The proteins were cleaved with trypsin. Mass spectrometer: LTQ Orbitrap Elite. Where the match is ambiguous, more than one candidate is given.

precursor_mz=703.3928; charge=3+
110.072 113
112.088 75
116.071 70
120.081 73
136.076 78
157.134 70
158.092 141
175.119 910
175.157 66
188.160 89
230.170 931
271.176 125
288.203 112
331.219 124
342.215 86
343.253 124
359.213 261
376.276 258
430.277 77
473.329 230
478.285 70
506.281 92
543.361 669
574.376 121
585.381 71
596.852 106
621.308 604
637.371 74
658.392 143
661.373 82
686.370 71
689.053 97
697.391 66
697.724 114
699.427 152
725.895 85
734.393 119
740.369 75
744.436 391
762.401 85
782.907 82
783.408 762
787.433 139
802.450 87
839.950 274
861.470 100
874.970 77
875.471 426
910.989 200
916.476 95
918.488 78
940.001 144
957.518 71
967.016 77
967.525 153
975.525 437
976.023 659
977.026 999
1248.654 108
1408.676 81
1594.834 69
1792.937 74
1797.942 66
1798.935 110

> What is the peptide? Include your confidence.
1. (+229.16)-EFDLTK(+229.16)EEDLAALR 0.99

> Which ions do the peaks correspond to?
175.119 is y1, 288.203 is y2, 430.277 is y4, 543.361 is y5, 658.392 is y6, 787.433 is y7, 916.476 is y8, 637.371 is y9++, 744.436 is y11++, 359.213 is b1, 506.281 is b2, 621.308 is b3, 734.393 is b4, 596.852 is b6++, 661.373 is b7++, 725.895 is b8++, 783.408 is b9++, 839.950 is b10++, 875.471 is b11++, 910.989 is b12++, 967.525 is b13++, 158.092 is y1-NH3, 271.176 is y2-NH3, 342.215 is y3-NH3, 331.219 is a1, 478.285 is a2, 697.391 is p-H2O+++, 697.724 is p-NH3+++, 112.088 is imm. R-NH3, 120.081 is imm. F, 230.170 is tag ion

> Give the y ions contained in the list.
y1, y2, y4, y5, y6, y7, y8, y9 and y11.

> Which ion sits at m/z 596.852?
At m/z 596.852: b6++, corresponding to the first 6 residues (EFDLTK), charge 2+.

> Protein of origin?
Dynamin-like GTPase OPA1, mitochondrial (Opa1, Q2TA68), residues 347 to 360.

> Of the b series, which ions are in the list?
b1, b2, b3, b4, b6, b7, b8, b9, b10, b11, b12 and b13.